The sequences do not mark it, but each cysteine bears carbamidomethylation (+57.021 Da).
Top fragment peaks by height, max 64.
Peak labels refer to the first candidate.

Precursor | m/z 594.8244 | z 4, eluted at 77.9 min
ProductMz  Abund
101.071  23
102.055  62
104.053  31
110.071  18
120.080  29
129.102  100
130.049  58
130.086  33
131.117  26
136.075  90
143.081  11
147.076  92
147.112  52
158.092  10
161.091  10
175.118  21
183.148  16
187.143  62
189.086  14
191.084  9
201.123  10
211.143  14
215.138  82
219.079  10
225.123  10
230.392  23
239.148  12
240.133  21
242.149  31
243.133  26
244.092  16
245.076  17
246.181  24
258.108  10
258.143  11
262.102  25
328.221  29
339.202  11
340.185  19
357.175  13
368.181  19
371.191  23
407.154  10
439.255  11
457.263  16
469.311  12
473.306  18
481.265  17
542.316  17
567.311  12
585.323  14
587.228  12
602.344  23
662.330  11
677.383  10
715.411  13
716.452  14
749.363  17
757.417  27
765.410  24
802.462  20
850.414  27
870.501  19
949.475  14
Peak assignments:
m/z 147.112: y1
m/z 246.181: y2
m/z 473.306: y4
m/z 602.344: y5
m/z 765.410: y6
m/z 242.149: b2
m/z 469.311: b4
m/z 129.102: y1-18
m/z 130.086: y1-17
m/z 585.323: y5-17
m/z 225.123: b2-17
m/z 357.175: int ENL
m/z 371.191: int EIQ
m/z 407.154: int YEN
m/z 101.071: Q immonium
m/z 102.055: E immonium
m/z 136.075: Y immonium
Proposed sequence: LQKVETEIQRVSEAYENLVK (fairly high)
Elemental formula: C104H174N28O35
Intensity explained: 35%
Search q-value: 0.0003
Source protein: Angiomotin (AMOT, Q4VCS5)
Location: 462-481
Protein's organism: Homo sapiens
Order taken from the database: L1-Q2, K3-V4, E5-A14, N17-L18

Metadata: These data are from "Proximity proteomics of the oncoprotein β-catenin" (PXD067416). This one is from Homo sapiens. Proteins were subjected to digestion with trypsin. These are HCD spectra acquired on LTQ Orbitrap Velos.